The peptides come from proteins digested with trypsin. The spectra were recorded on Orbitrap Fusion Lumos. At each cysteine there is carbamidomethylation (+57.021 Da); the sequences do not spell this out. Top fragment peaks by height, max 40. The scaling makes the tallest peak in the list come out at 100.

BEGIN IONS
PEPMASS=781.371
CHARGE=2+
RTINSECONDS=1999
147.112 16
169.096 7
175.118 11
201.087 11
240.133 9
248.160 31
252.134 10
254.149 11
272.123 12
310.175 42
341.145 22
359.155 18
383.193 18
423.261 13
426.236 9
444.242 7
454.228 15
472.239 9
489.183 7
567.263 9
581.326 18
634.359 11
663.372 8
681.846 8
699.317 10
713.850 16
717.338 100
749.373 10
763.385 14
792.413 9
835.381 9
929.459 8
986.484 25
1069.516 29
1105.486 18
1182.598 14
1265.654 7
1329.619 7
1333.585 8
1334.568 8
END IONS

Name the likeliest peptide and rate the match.
  APM(ox)IM(ox)GHEASGTVTK (0.99)

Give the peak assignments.
m/z 147.112: y_1
m/z 169.096: b_2
m/z 248.160: y_2
m/z 252.134: b_3-64
m/z 567.263: y_11^2
m/z 663.372: y_7
m/z 699.317: b_14-18^2
m/z 749.373: precursor-64^2
m/z 792.413: y_8
m/z 929.459: y_9
m/z 986.484: y_10
m/z 1069.516: y_11-64

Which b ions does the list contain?
b2.

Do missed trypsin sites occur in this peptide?
Zero missed sites.